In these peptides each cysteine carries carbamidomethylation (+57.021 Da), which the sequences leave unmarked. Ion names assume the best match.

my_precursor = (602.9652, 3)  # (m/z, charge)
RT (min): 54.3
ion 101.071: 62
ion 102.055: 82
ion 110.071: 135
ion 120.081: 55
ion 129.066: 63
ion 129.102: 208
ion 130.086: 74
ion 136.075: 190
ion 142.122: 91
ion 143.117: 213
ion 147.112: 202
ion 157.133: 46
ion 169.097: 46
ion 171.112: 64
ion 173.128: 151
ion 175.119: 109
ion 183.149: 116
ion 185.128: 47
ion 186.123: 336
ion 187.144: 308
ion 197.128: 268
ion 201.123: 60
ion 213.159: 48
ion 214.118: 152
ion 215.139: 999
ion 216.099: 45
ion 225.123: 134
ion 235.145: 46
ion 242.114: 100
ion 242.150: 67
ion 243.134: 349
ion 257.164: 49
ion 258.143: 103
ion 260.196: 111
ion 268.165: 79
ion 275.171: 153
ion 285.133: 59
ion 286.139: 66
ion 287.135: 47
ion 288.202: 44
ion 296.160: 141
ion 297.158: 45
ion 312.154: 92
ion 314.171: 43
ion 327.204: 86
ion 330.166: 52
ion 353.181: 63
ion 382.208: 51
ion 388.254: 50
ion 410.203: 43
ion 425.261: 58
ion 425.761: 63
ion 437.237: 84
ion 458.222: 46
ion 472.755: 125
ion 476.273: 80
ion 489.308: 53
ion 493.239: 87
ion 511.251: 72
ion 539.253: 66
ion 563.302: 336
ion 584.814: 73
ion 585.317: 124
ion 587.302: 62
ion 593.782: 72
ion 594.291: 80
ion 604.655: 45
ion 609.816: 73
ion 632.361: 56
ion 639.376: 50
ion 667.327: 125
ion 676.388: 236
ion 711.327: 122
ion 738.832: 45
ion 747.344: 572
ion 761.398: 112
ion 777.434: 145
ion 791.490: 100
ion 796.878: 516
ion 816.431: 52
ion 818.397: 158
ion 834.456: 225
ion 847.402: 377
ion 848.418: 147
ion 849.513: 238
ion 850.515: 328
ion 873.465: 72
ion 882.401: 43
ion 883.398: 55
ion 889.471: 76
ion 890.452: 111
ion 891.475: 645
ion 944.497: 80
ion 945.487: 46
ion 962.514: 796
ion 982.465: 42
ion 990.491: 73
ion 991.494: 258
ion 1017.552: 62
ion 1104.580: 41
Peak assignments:
  175.119 y1 +R
  288.202 y2 +I
  761.398 y6
  1017.552 y9 +GAK
  1104.580 y10 +S
  609.816 y11++ +N
  667.327 y12++ +D
  747.344 y13++ +C
  796.878 y14++ +V
  847.402 y15++ +T
  215.139 b2 +IT
  738.832 y13-NH3++
  197.128 b2-H2O
  187.144 a2
  216.099 int SGA
  102.055 immonium E
Likeliest peptide: ITVCDNSGAKEALCIR
Assignment confidence: leaning, 75%
Other possibilities: LTVCDNSGAKEALCIR, doubtful, 20%
Observed mass: 1805.874 Da
Probably mixed in: ELAGGTISSEIK (2+, m/z 602.83): y1 147.112, b2 243.134, y2 260.196, b3 314.171, y4 476.273, y5 563.302, y6 676.388, y7 777.434, y8 834.456, y9 891.475, y10 962.514

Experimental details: The digestion used trypsin. Setup: Orbitrap Exploris 480, HCD.